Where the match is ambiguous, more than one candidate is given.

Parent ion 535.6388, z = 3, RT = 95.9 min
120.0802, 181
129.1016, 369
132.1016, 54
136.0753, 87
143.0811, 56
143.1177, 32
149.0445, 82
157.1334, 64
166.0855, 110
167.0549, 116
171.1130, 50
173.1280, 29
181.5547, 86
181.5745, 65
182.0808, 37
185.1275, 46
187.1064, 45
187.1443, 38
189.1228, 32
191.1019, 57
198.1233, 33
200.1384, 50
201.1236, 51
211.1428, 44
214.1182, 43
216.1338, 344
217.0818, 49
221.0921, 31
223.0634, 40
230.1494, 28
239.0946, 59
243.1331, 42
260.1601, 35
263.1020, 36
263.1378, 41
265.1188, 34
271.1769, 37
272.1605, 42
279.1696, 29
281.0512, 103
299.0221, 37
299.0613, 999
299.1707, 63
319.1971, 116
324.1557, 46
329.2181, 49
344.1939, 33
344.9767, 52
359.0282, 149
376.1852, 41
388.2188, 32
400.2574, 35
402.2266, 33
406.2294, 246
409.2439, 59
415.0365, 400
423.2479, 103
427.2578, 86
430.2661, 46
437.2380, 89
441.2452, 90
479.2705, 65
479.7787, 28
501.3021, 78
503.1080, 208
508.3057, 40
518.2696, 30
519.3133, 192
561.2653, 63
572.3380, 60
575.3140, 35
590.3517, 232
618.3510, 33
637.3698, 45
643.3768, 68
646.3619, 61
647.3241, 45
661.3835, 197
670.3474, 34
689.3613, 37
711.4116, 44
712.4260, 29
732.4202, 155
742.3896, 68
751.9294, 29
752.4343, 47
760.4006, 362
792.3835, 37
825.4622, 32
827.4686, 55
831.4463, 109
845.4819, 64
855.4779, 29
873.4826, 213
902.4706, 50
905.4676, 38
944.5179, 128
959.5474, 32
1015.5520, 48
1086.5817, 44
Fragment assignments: 191.1019 -> y2 +TA | 319.1971 -> y3 +K | 406.2294 -> y4 +S | 519.3133 -> y5 +I | 260.1601 -> y5++ | 590.3517 -> y6 +A | 661.3835 -> y7 +A | 732.4202 -> y8 +A | 959.5474 -> y11 +GGI | 572.3380 -> y13++ +LA | 200.1384 -> b2 +AK | 575.3140 -> b5 +DFL | 646.3619 -> b6 +A | 760.4006 -> b8 +GG | 873.4826 -> b9 +I | 437.2380 -> b9++ | 944.5179 -> b10 +A | 1015.5520 -> b11 +A | 1086.5817 -> b12 +A | 388.2188 -> y4-H2O | 501.3021 -> y5-H2O | 643.3768 -> y7-H2O | 637.3698 -> y14-NH3++ | 742.3896 -> b8-H2O | 855.4779 -> b9-H2O | 845.4819 -> a9 | 214.1182 -> int AAA | 272.1605 -> int AIS | 299.1707 -> int LAGG | 329.2181 -> int ISK | 376.1852 -> int DFL | 430.2661 -> int ISKT | 120.0802 -> imm. F
Candidate: AKDFLAGGIAAAISKTA (very strong, 99%)
Elemental formula: C72H121N19O22
Theoretical neutral mass: 1603.8934 Da
Mass error: +0.8 ppm
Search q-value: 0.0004
Organism: Homo sapiens
Measured neutral mass: 1603.895 Da
Specificity: one end was not made by the enzyme
Residues whose order the peaks leave open: A1-K2, D3-F4, T16-A17

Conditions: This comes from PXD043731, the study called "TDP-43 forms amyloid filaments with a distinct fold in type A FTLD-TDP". Species sampled: Homo sapiens. The peptides come from proteins digested with chymotrypsin. Instrument = Orbitrap Eclipse; fragmentation = HCD.